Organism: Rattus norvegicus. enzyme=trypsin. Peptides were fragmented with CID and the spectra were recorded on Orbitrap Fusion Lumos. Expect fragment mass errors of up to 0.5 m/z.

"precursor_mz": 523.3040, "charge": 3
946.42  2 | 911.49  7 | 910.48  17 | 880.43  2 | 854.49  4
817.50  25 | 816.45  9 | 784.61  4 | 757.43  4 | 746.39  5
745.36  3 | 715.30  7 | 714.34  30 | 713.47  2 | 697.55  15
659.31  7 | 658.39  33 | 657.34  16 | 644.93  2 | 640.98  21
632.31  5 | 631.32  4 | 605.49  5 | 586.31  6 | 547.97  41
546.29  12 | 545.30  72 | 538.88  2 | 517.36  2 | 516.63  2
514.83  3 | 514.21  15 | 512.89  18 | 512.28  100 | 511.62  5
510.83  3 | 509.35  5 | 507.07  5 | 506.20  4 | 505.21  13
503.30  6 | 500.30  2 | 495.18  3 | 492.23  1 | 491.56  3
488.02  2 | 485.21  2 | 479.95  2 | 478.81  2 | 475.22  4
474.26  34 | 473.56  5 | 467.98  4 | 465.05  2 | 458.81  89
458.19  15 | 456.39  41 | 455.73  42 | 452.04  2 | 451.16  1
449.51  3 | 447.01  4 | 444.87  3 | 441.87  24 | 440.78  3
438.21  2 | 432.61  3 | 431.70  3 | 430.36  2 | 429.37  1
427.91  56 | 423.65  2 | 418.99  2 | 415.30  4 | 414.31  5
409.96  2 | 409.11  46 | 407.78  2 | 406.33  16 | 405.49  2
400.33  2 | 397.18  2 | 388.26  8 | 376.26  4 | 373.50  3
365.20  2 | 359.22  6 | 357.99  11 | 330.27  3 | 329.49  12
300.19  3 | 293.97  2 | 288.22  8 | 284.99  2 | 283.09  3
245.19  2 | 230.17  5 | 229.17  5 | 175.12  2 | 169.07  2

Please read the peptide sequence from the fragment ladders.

With a charge of 3+, the precursor at m/z 523.3040 amounts to 1566.890 Da as a neutral molecule.

y series, read from the C-terminus, starting from water plus a proton (19.018):
y1 175.12: +156.10 = R
y2 288.22: +113.10 = L/I
y ion 474.26: +186.04 = a gap (could be W, or A + D, or E + G, or S + V, in either order)
y ion 545.30: +71.04 = A
y ion 658.39: +113.09 = L/I
y ion 757.43: +99.04 = V
y ion 854.49: +97.06 = P
What remains between the final y ion and the whole peptide (MH+)? 713.41 = an open gap

For the b series, read from the N-terminus and start from a proton (1.007):
b ion 586.31: +585.30 = an open gap
b ion 657.34: +71.03 = A
b ion 714.34: +57.00 = G
b ion 910.48: +196.14 = a gap (could be P + V, in either order)

These singly charged ions give only part of the sequence: <gap 585.30>AGPVLA<gap 186.04>LR. Mass does not tell L from I, so L stands for either.

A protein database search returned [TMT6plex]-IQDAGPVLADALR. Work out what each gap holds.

Gap 585.30 -> [TMT6plex]-IQD (585.333)
Gap 186.04 -> DA (186.064)
Its calculated mass is 1566.893 Da, and the precursor gives 1566.890.

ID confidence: 0.99
Ions assigned:
175.12,y1
288.22,y2
329.49,y6++ or b4++
406.33,b6++
427.91,y8++
455.73,b7++
456.39,y9++
474.26,y4
475.22,y4 isotope
512.28,b8++
545.30,y5
546.29,y5 isotope
547.97,b9++
586.31,b3
640.98,b11++
657.34,b4
658.39,y6
659.31,y6 isotope
697.55,b12++
714.34,b5
715.30,b5 isotope
757.43,y7
854.49,y8
910.48,b7